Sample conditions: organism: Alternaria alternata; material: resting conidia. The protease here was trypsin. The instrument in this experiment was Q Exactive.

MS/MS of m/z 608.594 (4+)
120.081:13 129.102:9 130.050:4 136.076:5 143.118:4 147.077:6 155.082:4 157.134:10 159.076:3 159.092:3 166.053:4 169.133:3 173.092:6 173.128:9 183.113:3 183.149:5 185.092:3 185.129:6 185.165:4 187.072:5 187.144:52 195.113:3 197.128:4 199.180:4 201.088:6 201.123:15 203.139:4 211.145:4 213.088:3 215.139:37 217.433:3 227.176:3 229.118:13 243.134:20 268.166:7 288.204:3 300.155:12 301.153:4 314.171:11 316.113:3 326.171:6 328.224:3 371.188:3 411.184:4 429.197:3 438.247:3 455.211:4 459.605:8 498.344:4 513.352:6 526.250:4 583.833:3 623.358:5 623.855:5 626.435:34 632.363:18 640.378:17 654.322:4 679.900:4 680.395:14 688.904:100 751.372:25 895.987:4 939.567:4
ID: TLLEAIDAIDPPSRPTDKPLRL (probable)
Molecular formula: C108H183N29O34 | Explained intensity: 72% | Bond coverage: 9 of 21 | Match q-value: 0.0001 | Precursor neutral mass: 2430.347 Da | Stretches of unproven order: T1-L2, E4-I6, D7-D10, P12-R14, P15-D17, P19-L20, R21-L22
Assignments:
120.081 13 ?
129.102 9 ?
130.050 4 ?
136.076 5 ?
143.118 4 ?
147.077 6 ?
155.082 4 ?
157.134 10 AI-28 internal
159.076 3 DA-28 internal
159.092 3 ?
166.053 4 ?
169.133 3 ?
173.092 6 EA-28 internal
173.128 9 ?
183.113 3 ?
183.149 5 PL-28 internal
185.092 3 PS internal
185.129 6 AI internal
185.165 4 ?
187.072 5 DA internal
187.144 52 a2
195.113 3 PP internal
197.128 4 b2-18
199.180 4 LL-28 internal
201.088 6 EA internal
201.123 15 ID-28 internal
203.139 4 ?
211.145 4 PL internal
213.088 3 DP internal
215.139 37 b2
217.433 3 ?
227.176 3 LL internal
229.118 13 ID internal
243.134 20 LE internal
268.166 7 ?
288.204 3 y2
300.155 12 AID internal
301.153 4 ?
314.171 11 LEA internal
316.113 3 ?
326.171 6 IDP internal
328.224 3 b3
371.188 3 ?
411.184 4 ?
429.197 3 EAID internal
438.247 3 PPSR internal
455.211 4 ?
459.605 8 y12^3
498.344 4 y4
513.352 6 ?
526.250 4 ?
583.833 3 ?
623.358 5 ?
623.855 5 ?
626.435 34 y5
632.363 18 ?
640.378 17 y11^2
654.322 4 PSRPTD internal
679.900 4 y12-18^2
680.395 14 y12-17^2
688.904 100 y12^2
751.372 25 ?
895.987 4 y16^2
939.567 4 y8